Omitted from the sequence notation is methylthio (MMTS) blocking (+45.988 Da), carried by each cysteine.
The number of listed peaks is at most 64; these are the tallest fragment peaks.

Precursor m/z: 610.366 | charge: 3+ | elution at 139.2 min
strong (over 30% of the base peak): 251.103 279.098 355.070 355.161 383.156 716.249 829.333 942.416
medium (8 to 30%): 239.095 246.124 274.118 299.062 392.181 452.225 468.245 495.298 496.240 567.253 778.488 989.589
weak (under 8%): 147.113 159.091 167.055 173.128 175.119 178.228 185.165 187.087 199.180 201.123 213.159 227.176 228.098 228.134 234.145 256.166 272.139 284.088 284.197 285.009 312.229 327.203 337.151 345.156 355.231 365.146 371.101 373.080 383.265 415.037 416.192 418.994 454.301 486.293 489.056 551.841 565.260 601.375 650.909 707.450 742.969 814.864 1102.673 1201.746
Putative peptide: SWAALVVLPHLRPLEK, 0.99
Modified residues: none
Explained intensity: 16%
Bonds covered: 9 of 15
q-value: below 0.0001
Organism: Mus musculus
Matched peaks:
147.113,y1
159.091,Imm-W
246.124,a2
274.118,b2
345.156,b3
416.192,b4
486.293,y4
495.298,y8^2+
551.841,y9^2+
601.375,y10^2+
650.909,y11^2+
707.450,y12^2+
742.969,y13^2+
778.488,y14^2+
989.589,y8
1102.673,y9
1201.746,y10

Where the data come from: Derived from Mus musculus. Experimental condition: strain: TSGFP trophoblast stem cell line; material: trophoblast stem cells; genotype: Tbl1x-3xFlag overexpression; treatment: PD0325901; dose: 3 µM; extract: anti-FLAG co-immunoprecipitation of nuclear extract, on-bead digest; method: Orbitrap Fusion Lumos. Peptides were produced with trypsin as the protease. The fragments were produced by HCD.